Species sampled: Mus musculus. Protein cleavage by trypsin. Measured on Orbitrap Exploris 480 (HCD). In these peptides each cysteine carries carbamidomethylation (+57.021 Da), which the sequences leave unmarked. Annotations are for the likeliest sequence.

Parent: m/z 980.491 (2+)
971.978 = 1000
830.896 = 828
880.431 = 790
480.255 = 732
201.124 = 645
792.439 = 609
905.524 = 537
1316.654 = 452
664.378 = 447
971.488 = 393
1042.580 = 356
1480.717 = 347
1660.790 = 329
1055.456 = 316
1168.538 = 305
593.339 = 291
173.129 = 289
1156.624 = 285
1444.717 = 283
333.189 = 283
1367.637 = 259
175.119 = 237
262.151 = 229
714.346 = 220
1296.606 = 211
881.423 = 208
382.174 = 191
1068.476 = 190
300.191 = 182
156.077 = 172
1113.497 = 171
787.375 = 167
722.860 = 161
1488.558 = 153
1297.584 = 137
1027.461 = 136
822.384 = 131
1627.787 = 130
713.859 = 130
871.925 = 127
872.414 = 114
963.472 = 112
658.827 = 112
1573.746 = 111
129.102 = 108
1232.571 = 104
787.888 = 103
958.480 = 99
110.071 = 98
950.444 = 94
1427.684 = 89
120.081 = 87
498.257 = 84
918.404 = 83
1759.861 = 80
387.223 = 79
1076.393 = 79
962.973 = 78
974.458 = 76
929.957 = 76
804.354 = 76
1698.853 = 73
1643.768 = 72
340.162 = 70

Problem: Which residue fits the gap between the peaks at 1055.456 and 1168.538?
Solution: Difference 113.082, in line with leucine or isoleucine (L/I) (residue mass 113.084).

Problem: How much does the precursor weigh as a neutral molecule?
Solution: Multiplying (m/z − 1.00728) by 2 gives a neutral mass of 1958.967 Da.

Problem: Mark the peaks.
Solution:
y1: 175.119
y2: 262.151
y3: 333.189
y4: 480.255
y5: 593.339
y6: 664.378
y7: 792.439
y8: 905.524
y9: 1042.580
y10: 1156.624
y11: 1316.654
y11 2+: 658.827
y12: 1444.717
y12 2+: 722.860
y13: 1573.746
y13 2+: 787.375
y14: 1660.790
y14 2+: 830.896
y15: 1759.861
y15 2+: 880.431
y16 2+: 929.957
b2: 201.124
b3: 300.191
b4: 387.223
b7: 804.354
b8: 918.404
b9: 1055.456
b10: 1168.538
b11: 1296.606
b12: 1367.637
b13: 1480.717
b14: 1627.787
y12-NH3: 1427.684
y12-H2O 2+: 713.859
y12-NH3 2+: 714.346
y14-NH3: 1643.768
y14-NH3 2+: 822.384
y15-NH3 2+: 871.925
b5-H2O: 498.257
a2: 173.129
a9: 1027.461
p-H2O 2+: 971.488
p-NH3 2+: 971.978
imm. H: 110.071
imm. F: 120.081

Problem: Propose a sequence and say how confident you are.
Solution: TVVSEQCNHLQAIFASR
Confidence in the match: 0.99

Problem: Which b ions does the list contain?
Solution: b2, b3, b4, b7, b8, b9, b10, b11, b12, b13 and b14.

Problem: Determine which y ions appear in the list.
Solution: y1, y2, y3, y4, y5, y6, y7, y8, y9, y10, y11, y12, y13, y14, y15 and y16.

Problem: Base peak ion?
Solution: What appears at m/z 971.978 is p-NH3 2+, namely the whole peptide after loss of ammonia.